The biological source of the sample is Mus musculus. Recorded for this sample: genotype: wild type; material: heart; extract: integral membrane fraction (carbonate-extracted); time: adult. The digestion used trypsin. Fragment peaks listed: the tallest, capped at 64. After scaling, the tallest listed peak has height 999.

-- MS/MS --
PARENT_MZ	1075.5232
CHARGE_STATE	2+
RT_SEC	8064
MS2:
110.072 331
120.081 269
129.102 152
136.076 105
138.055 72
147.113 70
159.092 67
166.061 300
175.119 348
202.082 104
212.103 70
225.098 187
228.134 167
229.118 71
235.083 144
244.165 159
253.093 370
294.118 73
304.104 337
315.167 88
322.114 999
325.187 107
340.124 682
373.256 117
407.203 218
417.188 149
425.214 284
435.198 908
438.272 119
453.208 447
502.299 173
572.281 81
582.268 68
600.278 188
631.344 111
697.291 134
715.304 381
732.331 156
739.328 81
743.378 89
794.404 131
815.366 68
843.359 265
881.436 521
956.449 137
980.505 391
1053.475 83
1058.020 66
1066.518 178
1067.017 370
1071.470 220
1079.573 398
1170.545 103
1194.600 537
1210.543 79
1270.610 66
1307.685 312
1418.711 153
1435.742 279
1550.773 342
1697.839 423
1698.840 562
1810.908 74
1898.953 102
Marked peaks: 175.119 [y1 +R] | 373.256 [y3 +VV] | 502.299 [y4 +E] | 631.344 [y5 +E] | 794.404 [y6 +Y] | 881.436 [y7 +S] | 980.505 [y8 +V] | 1079.573 [y9 +V] | 1194.600 [y10 +D] | 1307.685 [y11 +L] | 1435.742 [y12 +Q] | 1550.773 [y13 +D] | 1697.839 [y14 +F] | 1810.908 [y15 +I] | 166.061 [b1 +[Formyl]-H] | 253.093 [b2 +S] | 340.124 [b3 +S] | 453.208 [b4 +I] | 600.278 [b5 +F] | 715.304 [b6 +D] | 843.359 [b7 +Q] | 956.449 [b8 +L] | 1071.470 [b9 +D] | 1170.545 [b10 +V] | 1418.711 [y12-NH3] | 235.083 [b2-H2O] | 322.114 [b3-H2O] | 435.198 [b4-H2O] | 582.268 [b5-H2O] | 697.291 [b6-H2O] | 225.098 [a2] | 425.214 [a4] | 572.281 [a5] | 815.366 [a7] | 1066.518 [p-H2O²⁺] | 1067.017 [p-NH3²⁺] | 229.118 [int(LD)] | 110.072 [imm(H)] | 120.081 [imm(F)] | 136.076 [imm(Y)] | 1698.840 [y14 13C]
Best candidate: [Formyl]-HSSIFDQLDVVSYEEVVR [good]
Modified residues: formylation on the N-terminus | Calculated mass: 2149.0328 Da